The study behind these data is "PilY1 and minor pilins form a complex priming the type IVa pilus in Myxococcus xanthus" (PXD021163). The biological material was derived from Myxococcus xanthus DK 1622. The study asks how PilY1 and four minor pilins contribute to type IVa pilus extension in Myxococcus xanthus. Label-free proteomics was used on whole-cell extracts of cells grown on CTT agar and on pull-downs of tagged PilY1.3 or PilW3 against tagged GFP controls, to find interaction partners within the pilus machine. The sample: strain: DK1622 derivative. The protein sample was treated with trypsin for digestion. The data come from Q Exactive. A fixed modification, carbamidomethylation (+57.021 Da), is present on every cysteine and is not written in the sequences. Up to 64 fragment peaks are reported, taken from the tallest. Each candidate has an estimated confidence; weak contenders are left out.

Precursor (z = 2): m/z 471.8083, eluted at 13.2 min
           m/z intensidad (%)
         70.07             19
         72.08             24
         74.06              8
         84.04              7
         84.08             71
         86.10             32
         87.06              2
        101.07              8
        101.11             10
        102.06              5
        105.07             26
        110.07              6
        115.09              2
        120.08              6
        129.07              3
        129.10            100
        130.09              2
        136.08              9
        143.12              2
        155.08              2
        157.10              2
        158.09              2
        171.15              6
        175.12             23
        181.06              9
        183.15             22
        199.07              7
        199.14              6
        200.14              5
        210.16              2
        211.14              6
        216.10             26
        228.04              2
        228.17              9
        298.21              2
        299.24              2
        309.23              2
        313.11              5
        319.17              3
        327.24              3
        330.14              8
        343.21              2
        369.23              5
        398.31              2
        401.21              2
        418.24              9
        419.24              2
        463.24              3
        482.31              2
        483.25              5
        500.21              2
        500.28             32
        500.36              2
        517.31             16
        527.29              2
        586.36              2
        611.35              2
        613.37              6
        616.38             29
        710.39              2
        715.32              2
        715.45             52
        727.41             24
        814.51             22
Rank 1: KVVVVVGSR (0.99)
Mods: none | Theoretical neutral mass: 941.6022 Da | Error: -0.2 ppm | Matched intensity: 44% | Bonds covered: 7 of 8 | Species: Myxococcus xanthus | Residues the ladder does not order: G7-S8
Ions assigned: 84.08 [immonium K-NH3], 715.45 [y7], 500.28 [y5-NH3], 616.38 [y6], 72.08 [immonium V], 175.12 [y1], 814.51 [y8], 517.31 [y5], 101.11 [a1], 228.17 [b2], 418.24 [y4], 211.14 [b2-NH3], 327.24 [b3], 319.17 [y3], 298.21 [internal-VVV], 299.24 [a3], 158.09 [y1-NH3], 309.23 [b3-H2O], 210.16 [b2-H2O], 401.21 [y4-NH3]